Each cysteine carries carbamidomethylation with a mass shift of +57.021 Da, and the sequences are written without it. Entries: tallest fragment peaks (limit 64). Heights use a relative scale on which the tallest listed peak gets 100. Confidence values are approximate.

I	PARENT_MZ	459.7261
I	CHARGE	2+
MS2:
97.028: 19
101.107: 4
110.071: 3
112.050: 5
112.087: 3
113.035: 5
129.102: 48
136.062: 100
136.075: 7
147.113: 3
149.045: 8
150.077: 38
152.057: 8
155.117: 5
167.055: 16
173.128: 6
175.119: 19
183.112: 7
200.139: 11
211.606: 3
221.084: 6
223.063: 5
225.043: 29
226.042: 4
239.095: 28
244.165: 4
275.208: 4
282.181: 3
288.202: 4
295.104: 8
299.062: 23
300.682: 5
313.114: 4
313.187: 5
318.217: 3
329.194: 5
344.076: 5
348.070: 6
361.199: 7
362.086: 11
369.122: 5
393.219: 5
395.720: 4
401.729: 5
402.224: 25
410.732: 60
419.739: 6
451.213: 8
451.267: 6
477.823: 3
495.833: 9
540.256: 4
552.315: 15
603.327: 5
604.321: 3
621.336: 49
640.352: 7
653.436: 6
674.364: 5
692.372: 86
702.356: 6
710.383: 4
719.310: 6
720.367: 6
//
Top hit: KAS(ph)TYLR, 99%
Mods: phosphorylation on S3
Molecular formula: C37H64N11O14P
Precursor error: +0.5 ppm
Explained intensity: 35%
Backbone bonds with an ion: 5 of 6
Fragment annotation: 101.107 a1, 112.087 immonium R-NH3, 136.075 immonium Y, 175.119 y1, 183.112 b2-NH3, 200.139 b2, 288.202 y2, 410.732 precursor-H3PO4++, 451.213 precursor-NH3++, 451.267 y3, 552.315 y4, 621.336 y5-H3PO4, 692.372 y6-H3PO4, 719.310 y5

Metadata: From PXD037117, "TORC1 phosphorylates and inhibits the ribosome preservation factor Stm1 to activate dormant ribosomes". Species in the dataset: Saccharomyces cerevisiae and Homo sapiens. MS used: Orbitrap Fusion Lumos.